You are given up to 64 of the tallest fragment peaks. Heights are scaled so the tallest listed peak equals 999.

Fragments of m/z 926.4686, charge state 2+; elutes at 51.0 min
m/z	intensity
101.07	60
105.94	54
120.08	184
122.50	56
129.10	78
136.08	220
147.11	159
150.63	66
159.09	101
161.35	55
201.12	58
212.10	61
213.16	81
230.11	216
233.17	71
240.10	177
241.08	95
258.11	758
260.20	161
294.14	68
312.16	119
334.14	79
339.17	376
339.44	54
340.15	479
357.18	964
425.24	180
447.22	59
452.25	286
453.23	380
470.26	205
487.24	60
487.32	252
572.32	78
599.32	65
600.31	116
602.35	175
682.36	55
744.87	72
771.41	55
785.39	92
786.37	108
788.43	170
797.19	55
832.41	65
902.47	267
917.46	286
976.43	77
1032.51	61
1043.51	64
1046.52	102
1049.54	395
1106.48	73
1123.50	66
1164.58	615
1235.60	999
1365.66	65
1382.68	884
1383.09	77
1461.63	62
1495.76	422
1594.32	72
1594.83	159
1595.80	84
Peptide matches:
1) QEVLFADFNWDNIIK (0.99)
Calculated mass: 1850.9203 Da; Error: +1.3 ppm; Explained intensity: 83%; Bonds covered: 12 of 14; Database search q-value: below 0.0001; Protein match: Phenylalanine--tRNA ligase beta subunit (pheT, F0R9Z1); Organism: Cellulophaga lytica; Measured neutral mass: 1850.923 Da
Peak assignments: {"147.11": "y1+", "260.20": "y2+", "487.32": "y4+", "602.35": "y5+", "788.43": "y6+", "902.47": "y7+", "1049.54": "y8+", "1164.58": "y9+", "1235.60": "y10+", "1382.68": "y11+", "1495.76": "y12+", "1594.83": "y13+", "258.11": "b2+", "357.18": "b3+", "470.26": "b4+", "129.10": "y1-H2O+", "771.41": "y6-NH3+", "1032.51": "y8-NH3+", "1365.66": "y11-NH3+", "240.10": "b2-H2O+", "241.08": "b2-NH3+", "339.17": "b3-H2O+", "340.15": "b3-NH3+", "452.25": "b4-H2O+", "453.23": "b4-NH3+", "599.32": "b5-H2O+", "600.31": "b5-NH3+", "785.39": "b7-H2O+", "786.37": "b7-NH3+", "1461.63": "b12-H2O+", "101.07": "a1+", "230.11": "a2+", "917.46": "parent-H2O++", "213.16": "int VL", "334.14": "int FAD", "447.22": "int LFAD", "120.08": "F immonium", "159.09": "W immonium"}

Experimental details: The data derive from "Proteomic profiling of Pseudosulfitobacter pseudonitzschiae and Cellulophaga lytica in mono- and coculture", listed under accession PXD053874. Organisms in this study: Cellulophaga lytica and Pseudosulfitobacter pseudonitzschiae. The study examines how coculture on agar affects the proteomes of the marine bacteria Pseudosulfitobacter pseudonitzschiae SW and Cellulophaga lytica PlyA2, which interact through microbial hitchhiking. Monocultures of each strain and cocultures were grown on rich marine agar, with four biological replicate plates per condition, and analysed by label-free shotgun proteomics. Recorded for this sample: material: cells from agar colonies; medium: RMAR agar (1.2% agar). Digestion was done with trypsin. Fragment spectra were generated by HCD and measured on Orbitrap Exploris 480.